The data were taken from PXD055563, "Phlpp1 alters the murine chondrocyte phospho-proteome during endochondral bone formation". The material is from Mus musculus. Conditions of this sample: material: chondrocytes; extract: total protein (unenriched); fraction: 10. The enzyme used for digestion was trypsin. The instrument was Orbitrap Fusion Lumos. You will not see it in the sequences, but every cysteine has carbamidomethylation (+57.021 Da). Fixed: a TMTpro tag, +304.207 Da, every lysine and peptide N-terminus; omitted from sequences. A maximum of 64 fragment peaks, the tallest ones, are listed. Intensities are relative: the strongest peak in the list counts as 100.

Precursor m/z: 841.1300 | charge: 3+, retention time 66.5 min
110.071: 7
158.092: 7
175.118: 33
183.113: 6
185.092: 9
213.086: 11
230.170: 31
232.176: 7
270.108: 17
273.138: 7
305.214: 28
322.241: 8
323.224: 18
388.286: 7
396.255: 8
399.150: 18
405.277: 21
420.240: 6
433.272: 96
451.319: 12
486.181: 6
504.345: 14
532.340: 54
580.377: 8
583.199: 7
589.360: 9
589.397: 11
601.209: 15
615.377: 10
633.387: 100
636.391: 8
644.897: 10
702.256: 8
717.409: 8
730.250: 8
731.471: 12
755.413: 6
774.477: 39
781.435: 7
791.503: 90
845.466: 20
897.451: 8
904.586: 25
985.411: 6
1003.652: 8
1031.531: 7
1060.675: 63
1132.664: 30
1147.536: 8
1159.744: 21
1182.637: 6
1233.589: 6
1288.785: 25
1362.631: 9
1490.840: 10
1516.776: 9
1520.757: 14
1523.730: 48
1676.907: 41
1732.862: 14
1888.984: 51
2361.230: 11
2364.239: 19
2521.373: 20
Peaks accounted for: 175.12 y1 +R | 791.50 y4 +PSK | 396.26 y4++ | 904.59 y5 +I | 1003.65 y6 +V | 1060.68 y7 +G | 1159.74 y8 +V | 580.38 y8++ | 1288.79 y9 +E | 644.90 y9++ | 1490.84 y11 +SD | 1676.91 y13 +GE | 1888.98 y15 +PD | 433.27 b1 +Q | 532.34 b2 +V | 633.39 b3 +T | 845.47 b5 +PD | 1031.53 b7 +GE | 1233.59 b9 +SD | 1362.63 b10 +E | 158.09 y1-NH3 | 774.48 y4-NH3 | 615.38 b3-H2O | 405.28 a1 | 504.35 a2 | 2521.37 prec | 185.09 internal PS | 213.09 internal PD | 270.11 internal PDG | 399.15 internal PDGE | 486.18 internal PDGES | 601.21 internal PDGESD | 305.21 whole tag
Proposed peptide: QVTPDGESDEVGVIPSKR
Reliability: confident, 99%
PTMs: only the fixed ones
Formula: C96[13C]14H183N25[15N]4O37
Calculated monoisotopic mass: 2520.3681 Da
Cleavages seen: 12 of 17
Source protein: Disks large homolog 1 (Dlg1, Q811D0)
Stretches of unproven order: P4-D5, G6-E7, S8-D9, P15-K17